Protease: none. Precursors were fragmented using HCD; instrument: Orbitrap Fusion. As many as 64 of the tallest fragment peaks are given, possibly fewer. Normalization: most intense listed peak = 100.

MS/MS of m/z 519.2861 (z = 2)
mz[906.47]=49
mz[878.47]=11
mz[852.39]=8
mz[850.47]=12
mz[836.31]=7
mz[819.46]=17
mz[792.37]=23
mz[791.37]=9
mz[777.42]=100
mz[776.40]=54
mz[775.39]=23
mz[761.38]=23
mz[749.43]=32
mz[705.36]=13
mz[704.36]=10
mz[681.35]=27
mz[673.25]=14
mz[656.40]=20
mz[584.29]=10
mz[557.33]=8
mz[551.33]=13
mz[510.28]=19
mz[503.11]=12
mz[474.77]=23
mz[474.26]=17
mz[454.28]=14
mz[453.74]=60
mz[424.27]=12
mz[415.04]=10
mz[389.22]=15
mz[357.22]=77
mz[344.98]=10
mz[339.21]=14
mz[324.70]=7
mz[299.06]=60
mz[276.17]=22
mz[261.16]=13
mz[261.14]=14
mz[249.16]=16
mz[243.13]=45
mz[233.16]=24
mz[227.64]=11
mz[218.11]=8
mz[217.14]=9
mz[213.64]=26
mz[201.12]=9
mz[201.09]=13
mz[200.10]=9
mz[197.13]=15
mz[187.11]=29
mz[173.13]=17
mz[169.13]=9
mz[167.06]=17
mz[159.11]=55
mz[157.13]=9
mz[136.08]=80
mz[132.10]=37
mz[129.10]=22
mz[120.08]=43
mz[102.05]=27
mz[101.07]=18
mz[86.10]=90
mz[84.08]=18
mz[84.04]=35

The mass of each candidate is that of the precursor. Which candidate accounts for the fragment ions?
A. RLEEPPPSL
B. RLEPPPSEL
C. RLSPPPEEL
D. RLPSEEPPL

Candidate C: RLSPPPEEL. In terms of matched b and y ions, the counts are 3 for A, 6 for B, 14 for C and 6 for D.

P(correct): 0.99
Peaks accounted for:
777.42,b7
86.10,L/I immonium
357.22,b3
453.74,b8^2
906.47,b8
243.13,y2-18
132.10,y1
84.04,E-18 immonium
749.43,a7
681.35,y6
102.05,E immonium
276.17,b5^2
510.28,precursor-18^2
389.22,b7^2
454.28,b4
339.21,b3-18
261.14,y2
551.33,b5
227.64,b4^2
878.47,a8
584.29,y5
324.70,b6^2